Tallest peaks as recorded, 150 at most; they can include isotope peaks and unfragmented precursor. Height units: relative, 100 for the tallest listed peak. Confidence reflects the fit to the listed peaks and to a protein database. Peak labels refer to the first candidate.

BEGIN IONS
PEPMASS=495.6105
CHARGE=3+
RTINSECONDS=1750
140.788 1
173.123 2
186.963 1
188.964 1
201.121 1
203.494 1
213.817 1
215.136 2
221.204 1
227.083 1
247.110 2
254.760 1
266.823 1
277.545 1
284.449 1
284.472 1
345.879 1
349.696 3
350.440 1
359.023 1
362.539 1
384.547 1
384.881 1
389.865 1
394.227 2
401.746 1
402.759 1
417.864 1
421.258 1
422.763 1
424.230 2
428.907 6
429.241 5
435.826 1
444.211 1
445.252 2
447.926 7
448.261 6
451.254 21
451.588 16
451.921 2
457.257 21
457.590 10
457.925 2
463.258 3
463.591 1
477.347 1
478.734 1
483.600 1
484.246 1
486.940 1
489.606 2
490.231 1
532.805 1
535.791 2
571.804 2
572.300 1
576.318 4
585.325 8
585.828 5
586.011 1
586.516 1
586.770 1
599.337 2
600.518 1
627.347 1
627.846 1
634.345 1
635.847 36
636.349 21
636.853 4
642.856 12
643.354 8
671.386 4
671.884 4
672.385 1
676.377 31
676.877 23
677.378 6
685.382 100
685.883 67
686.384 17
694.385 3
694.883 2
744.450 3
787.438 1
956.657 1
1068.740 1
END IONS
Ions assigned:
ion	m/z
y2 +VP	215.136
y8^2	349.696
y13^2	599.337
y14^2 +S	642.856
y14^3	428.907
b2 +SI	201.121
b8	787.438
b8^2	394.227
b13^2	571.804
b14^2 +K	635.847
b15^2 +V	685.382
y14-17^2	634.345
b15-18^2	676.377
p-18^3	489.606
y14^3 isotope	429.241
b14^2 isotope	636.349
b14^2 2nd isotope	636.853
y14^2 isotope	643.354
b15-18^2 isotope	676.877
b15-18^2 2nd isotope	677.378
b15^2 isotope	685.883
b15^2 2nd isotope	686.384
Candidates:
* SISGKRSAPGGGSKVP (0.90)
PTMs: none
Formula: C62H109N21O21
Calculated mass: 1483.8107 Da
Precursor mass error: -0.7 ppm
Bond coverage: 6 of 15
Protein's organism: Homo sapiens
Residues the ladder does not order: S1-I2, G4-A8, P9-S13

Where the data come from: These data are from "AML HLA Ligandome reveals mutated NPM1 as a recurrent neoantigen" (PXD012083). Taxonomy: Homo sapiens. Sample details: material: peripheral blood mononuclear cells; clinical group: acute myeloid leukemia; extract: HLA-bound peptides (immunoprecipitation). No protease step here; the peptides were measured undigested. Fragmented using CID.